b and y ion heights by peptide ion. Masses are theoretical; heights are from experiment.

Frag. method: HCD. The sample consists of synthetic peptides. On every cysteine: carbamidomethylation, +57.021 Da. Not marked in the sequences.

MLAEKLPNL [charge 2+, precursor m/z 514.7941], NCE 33
132.102 [10.00] "y(1)" / 245.132 [41.99] "b(2)" / 246.145 [12.00] "y(2)" / 316.169 [10.00] "b(3)" / 343.198 [100.00] "y(3)" / 445.212 [3.00] "b(4)" / 456.282 [22.00] "y(4)" / 584.377 [11.00] "y(5)" /
686.391 [15.00] "b(6)" / 713.419 [15.00] "y(6)" / 784.456 [60.99] "y(7)" / 897.540 [11.00] "y(8)"

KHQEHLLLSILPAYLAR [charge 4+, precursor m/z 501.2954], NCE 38
175.119 [22.00] "y(1)" / 246.156 [11.00] "y(2)" / 266.161 [3.00] "b(2)" / 330.664 [7.00] "b(5) 2+" / 345.700 [26.00] "y(6) 2+" / 359.240 [18.01] "y(3)" / 387.206 [35.01] "b(6) 2+" / 394.220 [1.00] "b(3)" /
443.748 [38.99] "b(7) 2+" / 494.293 [2.00] "b(13) 3+" / 500.290 [18.01] "b(8) 2+" / 522.303 [54.00] "y(4)" / 543.806 [26.00] "b(9) 2+" / 586.342 [3.00] "b(15) 3+" / 593.341 [54.98] "y(5)" / 600.348 [6.00] "b(10) 2+" /
656.890 [2.00] "b(11) 2+" / 660.321 [9.00] "b(5)" / 690.393 [100.00] "y(6)" / 773.405 [12.00] "b(6)" / 886.489 [9.00] "b(7)" / 999.573 [3.00] "b(8)" / 1086.605 [4.00] "b(9)"

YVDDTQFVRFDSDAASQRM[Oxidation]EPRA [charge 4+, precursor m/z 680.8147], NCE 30
263.139 [14.64] "b(2)" / 343.209 [13.42] "y(3)" / 378.166 [2.44] "b(3)" / 566.780 [8.54] "y(10) 2+" / 584.941 [1.22] "y(15) 3+" / 617.964 [1.22] "y(16) 3+" / 666.987 [2.44] "y(17) 3+" / 667.810 [2.44] "y(12) 2+" /
709.673 [2.44] "y(18) 3+" / 743.355 [10.97] "y(19) 3+" / 781.698 [10.97] "y(20) 3+" / 820.040 [100.00] "y(21) 3+" / 853.063 [17.08] "y(22) 3+"

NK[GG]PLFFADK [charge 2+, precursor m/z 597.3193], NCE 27
147.113 [3.00] "y(1)" / 262.140 [2.00] "y(2)" / 333.177 [3.00] "y(3)" / 357.188 [34.01] "b(2)" / 419.229 [2.00] "y(7) 2+" / 431.235 [1.00] "b(6) 2+" / 466.753 [1.00] "b(7) 2+" / 480.245 [6.00] "y(4)" /
540.298 [12.00] "y(8) 2+" / 567.325 [1.00] "b(4)" / 627.314 [6.00] "y(5)" / 714.393 [2.00] "b(5)" / 740.398 [3.00] "y(6)" / 837.451 [100.00] "y(7)" / 861.462 [2.00] "b(6)" / 932.499 [16.00] "b(7)" /
1079.588 [3.00] "y(8)"